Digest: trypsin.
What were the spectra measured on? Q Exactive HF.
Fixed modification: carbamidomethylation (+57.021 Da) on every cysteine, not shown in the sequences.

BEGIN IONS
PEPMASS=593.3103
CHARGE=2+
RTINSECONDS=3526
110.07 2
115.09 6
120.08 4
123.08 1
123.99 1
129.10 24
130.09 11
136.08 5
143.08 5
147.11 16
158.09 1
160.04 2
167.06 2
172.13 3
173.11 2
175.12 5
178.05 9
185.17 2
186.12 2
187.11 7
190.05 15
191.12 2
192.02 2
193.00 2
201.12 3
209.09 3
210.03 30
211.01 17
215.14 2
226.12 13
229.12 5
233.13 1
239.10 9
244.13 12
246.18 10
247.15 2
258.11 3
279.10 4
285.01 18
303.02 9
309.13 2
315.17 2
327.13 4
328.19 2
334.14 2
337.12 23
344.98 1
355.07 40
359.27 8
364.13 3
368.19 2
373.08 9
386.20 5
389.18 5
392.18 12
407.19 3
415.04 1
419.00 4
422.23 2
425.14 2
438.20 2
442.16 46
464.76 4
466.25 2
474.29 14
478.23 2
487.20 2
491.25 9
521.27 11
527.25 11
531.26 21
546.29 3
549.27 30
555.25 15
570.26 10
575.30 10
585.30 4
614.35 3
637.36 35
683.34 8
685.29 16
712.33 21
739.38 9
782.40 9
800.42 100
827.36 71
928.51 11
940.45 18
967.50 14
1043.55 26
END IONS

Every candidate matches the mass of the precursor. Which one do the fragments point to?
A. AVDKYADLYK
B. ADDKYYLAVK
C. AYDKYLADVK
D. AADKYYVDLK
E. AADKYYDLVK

Choice E (AADKYYDLVK).

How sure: 99%
Interpreted peaks: {"147.11": "y1", "246.18": "y2", "359.27": "y3", "474.29": "y4", "637.36": "y5", "800.42": "y6", "928.51": "y7", "464.76": "y7++", "1043.55": "y8", "143.08": "b2", "258.11": "b3", "386.20": "b4", "549.27": "b5", "712.33": "b6", "827.36": "b7", "940.45": "b8", "129.10": "y1-H2O", "130.09": "y1-NH3", "782.40": "y6-H2O", "368.19": "b4-H2O", "531.26": "b5-H2O", "115.09": "a2", "521.27": "a5", "201.12": "internal DL-CO", "229.12": "internal DL", "244.13": "internal DK", "279.10": "internal YD", "315.17": "internal ADK", "327.13": "internal YY", "328.19": "internal DLV", "392.18": "internal YDL", "407.19": "internal DKY", "442.16": "internal YYD", "478.23": "internal ADKY", "491.25": "internal YDLV", "555.25": "internal YYDL", "570.26": "internal DKYY", "136.08": "imm. Y"}